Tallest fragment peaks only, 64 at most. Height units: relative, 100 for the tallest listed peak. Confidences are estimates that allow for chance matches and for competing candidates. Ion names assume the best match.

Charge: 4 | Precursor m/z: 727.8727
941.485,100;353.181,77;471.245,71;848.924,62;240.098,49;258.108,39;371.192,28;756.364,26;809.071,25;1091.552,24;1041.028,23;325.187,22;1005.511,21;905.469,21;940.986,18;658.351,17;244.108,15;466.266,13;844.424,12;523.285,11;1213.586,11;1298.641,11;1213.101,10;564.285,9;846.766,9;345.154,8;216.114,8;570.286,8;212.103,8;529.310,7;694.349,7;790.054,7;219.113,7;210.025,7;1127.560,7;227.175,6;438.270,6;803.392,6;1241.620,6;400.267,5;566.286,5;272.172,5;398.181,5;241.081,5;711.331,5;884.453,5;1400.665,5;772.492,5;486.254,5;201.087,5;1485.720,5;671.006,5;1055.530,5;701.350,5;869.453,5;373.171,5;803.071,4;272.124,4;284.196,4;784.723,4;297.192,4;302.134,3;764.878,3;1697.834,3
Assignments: 272.172: y2 | 400.267: y3 | 529.310: y4 | 658.351: y5 | 844.424: y6 | 941.485: y7 | 471.245: y7^2 | 1127.560: y8 | 564.285: y8^2 | 1400.665: y11 | 764.878: y12^2 | 848.924: y14^2 | 566.286: y14^3 | 905.469: y15^2 | 940.986: y16^2 | 1005.511: y17^2 | 1041.028: y18^2 | 694.349: y18^3 | 1091.552: y19^2 | 790.054: y20^3 | 1213.101: y21^2 | 809.071: y21^3 | 846.766: y22^3 | 884.453: y23^3 | 258.108: b2 | 371.192: b3 | 756.364: y12-NH3^2 | 240.098: b2-H2O | 241.081: b2-NH3 | 353.181: b3-H2O | 466.266: b4-H2O | 523.285: b5-H2O | 201.087: AE internal | 216.114: GW-CO internal | 227.175: LL internal | 244.108: GW internal | 272.124: AEA internal | 284.196: LLG internal | 297.192: PAK internal | 302.134: TAE internal | 345.154: GWT internal | 373.171: TAEA internal | 570.286: PAKDSA internal
Candidate: EQLLGWTAEALPAKDSAWPWEEKPR
Confidence: very high
Modifications: none
Elemental formula: C134H198N34O39
Theoretical neutral mass: 2907.4555 Da
Precursor error: +2.1 ppm
Cleavages seen: 19 of 24
Taxon: Homo sapiens
Precursor neutral mass: 2907.462 Da

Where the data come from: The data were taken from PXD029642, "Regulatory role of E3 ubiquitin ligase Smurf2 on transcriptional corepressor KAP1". The analysed material came from Homo sapiens. Conditions of this sample: strain: HEK293T; material: cells; genotype: FLAG-KAP1 overexpression. The proteins were cleaved with trypsin. Instrument: Q Exactive; fragmentation: HCD.